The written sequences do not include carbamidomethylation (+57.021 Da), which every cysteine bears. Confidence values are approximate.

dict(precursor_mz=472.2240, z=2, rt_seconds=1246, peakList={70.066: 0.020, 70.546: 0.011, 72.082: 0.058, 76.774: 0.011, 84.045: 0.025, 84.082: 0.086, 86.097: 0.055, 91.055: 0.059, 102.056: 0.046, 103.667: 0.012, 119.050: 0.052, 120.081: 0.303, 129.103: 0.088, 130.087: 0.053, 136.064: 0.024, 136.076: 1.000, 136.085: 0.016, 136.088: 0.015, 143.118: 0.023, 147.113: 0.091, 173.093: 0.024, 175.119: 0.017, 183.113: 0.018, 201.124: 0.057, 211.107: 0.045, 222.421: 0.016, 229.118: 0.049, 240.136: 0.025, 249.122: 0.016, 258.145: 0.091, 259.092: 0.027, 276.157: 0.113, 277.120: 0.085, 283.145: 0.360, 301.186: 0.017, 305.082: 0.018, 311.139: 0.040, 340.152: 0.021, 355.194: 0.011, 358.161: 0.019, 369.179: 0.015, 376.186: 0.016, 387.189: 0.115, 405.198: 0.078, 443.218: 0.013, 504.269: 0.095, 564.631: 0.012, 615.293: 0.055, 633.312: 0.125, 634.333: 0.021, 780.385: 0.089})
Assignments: 147.113 y1 +K; 276.157 y2 +E; 405.198 y3 +E; 504.269 y4 +V; 633.312 y5 +E; 780.385 y6 +F; 311.139 b2 +YF; 129.103 y1-H2O; 130.087 y1-NH3; 258.145 y2-H2O; 387.189 y3-H2O; 615.293 y5-H2O; 283.145 a2; 201.124 internal EV-CO; 211.107 internal EV-H2O; 229.118 internal EV; 249.122 internal FE-CO; 259.092 internal EE; 277.120 internal FE; 340.152 internal EVE-H2O; 358.161 internal EVE; 376.186 internal FEV; 72.082 immonium V; 84.045 immonium E-H2O; 84.082 immonium K-NH3; 102.056 immonium E; 120.081 immonium F; 136.076 immonium Y
Candidate: YFEVEEK 99%
PTMs: none
Formula: C44H62N8O15
Mass error: -0.0 ppm
Bonds covered: 6 of 6
Species: Sordaria macrospora
Precursor neutral mass: 942.433 Da
Order not fixed by the main ion series: none

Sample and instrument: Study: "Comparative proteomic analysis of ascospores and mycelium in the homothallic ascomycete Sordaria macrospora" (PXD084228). The sample is from Sordaria macrospora. The study compares the proteomes of wild-type Sordaria macrospora sexual spores (ascospores) and vegetative mycelium to understand spore stress resistance. Three biological replicates per stage were analysed by label-free quantitative LC-MS after gel fractionation of each sample. Peptides were produced with trypsin as the protease. Spectra from Q Exactive HF, fragmentation method HCD.